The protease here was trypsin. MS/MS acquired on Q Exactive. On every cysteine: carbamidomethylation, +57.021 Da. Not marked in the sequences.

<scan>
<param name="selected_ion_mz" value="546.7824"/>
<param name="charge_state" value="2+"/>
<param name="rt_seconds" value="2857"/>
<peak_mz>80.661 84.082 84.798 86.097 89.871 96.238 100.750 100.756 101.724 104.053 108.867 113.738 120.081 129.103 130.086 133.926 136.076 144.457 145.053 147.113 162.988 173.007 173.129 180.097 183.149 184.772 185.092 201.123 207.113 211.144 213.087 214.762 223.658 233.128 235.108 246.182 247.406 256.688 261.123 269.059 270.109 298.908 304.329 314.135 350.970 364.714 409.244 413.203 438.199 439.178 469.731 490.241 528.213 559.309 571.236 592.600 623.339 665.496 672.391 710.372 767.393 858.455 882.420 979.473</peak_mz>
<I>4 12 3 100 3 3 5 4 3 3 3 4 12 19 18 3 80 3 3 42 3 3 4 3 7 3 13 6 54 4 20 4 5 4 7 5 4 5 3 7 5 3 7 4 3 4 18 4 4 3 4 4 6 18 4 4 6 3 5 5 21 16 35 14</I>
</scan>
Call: LPDGSVDYVK, probability 99%
Formula: C49H77N11O17; Precursor error: +0.3 ppm; Intensity explained: 62%; Observed mass: 1091.550 Da
Peaks accounted for: L/I immonium (86.097) | Y immonium (136.076) | y1 (147.113) | y8 (882.420) | y7 (767.393) | internal PD (213.087) | y1-H2O (129.103) | y1-NH3 (130.086) | y3 (409.244) | y9 (979.473) | internal PD-CO (185.092) | K-NH3 immonium (84.082) | a2 (183.149) | y5 (623.339) | internal PDG (270.109) | y6 (710.372) | y2 (246.182) | y9(2+) (490.241) | b2 (211.144) | internal PDGSVD (571.236)